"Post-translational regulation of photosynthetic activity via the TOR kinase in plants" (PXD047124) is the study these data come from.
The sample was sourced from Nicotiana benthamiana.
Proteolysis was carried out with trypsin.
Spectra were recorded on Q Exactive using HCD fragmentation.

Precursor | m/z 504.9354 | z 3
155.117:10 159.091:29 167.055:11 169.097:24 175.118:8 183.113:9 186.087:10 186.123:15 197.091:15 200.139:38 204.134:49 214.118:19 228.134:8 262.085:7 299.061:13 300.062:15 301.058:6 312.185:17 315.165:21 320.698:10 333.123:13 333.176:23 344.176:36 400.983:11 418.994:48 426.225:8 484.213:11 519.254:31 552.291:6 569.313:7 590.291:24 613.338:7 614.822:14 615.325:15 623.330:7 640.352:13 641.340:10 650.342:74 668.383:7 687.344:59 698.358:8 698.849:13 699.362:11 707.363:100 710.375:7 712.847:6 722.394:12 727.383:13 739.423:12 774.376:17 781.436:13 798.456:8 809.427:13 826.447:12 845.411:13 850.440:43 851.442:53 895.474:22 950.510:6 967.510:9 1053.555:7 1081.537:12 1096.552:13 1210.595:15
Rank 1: VNAGR(me)GVASPAWEGK (very likely)
PTMs: methylation on R5 | Chemical formula: C66H105N21O20 | Theoretical neutral mass: 1511.7845 Da | Precursor error: -0.1 ppm | Intensity explained: 59% | Bond coverage: 11 of 14
Annotated peaks: 204.134 y2, 333.176 y3, 519.254 y4, 590.291 y5, 687.344 y6, 344.176 y6++, 774.376 y7, 845.411 y8, 614.822 y12++, 650.342 y13++, 707.363 y14++, 214.118 b2, 569.313 b6, 668.383 b7, 739.423 b8, 826.447 b9, 315.165 y3-H2O, 641.340 y13-H2O++, 698.358 y14-H2O++, 698.849 y14-NH3++, 197.091 b2-NH3, 552.291 b6-NH3, 722.394 b8-NH3, 809.427 b9-NH3, 186.123 a2, 798.456 a9, 169.097 int PA, 186.087 int NA, 228.134 int GVA, 159.091 imm(W), 615.325 y12++ M+1